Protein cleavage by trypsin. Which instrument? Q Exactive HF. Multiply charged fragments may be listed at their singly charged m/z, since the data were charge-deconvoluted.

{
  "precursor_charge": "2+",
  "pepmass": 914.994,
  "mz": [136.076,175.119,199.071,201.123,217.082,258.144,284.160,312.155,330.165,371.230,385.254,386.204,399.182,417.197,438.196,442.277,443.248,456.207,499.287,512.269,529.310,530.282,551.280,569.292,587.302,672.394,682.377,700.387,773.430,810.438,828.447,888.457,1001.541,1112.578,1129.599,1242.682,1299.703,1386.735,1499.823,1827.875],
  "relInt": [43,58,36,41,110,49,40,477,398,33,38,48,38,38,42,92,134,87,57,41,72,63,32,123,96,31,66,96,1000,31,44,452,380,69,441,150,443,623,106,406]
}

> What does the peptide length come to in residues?
The peptide has 17 residues.

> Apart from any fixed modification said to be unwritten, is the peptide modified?
No, none to report.

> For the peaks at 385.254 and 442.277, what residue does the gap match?
Taking the difference yields 57.023, in agreement with glycine (G), residue mass 57.021.

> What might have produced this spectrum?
{"DTILSGLQIDPFSGPLR": "very high"}

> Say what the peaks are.
175.119: y(1)+ | 199.071: b(2)-H2O+ | 201.123: int(LS) | 217.082: b(2)+ | 258.144: int(LSG) | 312.155: b(3)-H2O+ | 330.165: b(3)+ | 371.230: int(ILSG) | 385.254: y(3)+ | 386.204: int(SGLQ) | 442.277: y(4)+ | 443.248: b(4)+ | 512.269: b(5)-H2O+ | 529.310: y(5)+ | 530.282: b(5)+ | 569.292: b(6)-H2O+ | 587.302: b(6)+ | 672.394: a(7)+ | 682.377: b(7)-H2O+ | 700.387: b(7)+ | 773.430: y(7)+ | 810.438: b(8)-H2O+ | 828.447: b(8)+ | 888.457: y(8)+ | 1001.541: y(9)+ | 1112.578: y(10)-NH3+ | 1129.599: y(10)+ | 1242.682: y(11)+ | 1299.703: y(12)+ | 1386.735: y(13)+ | 1499.823: y(14)+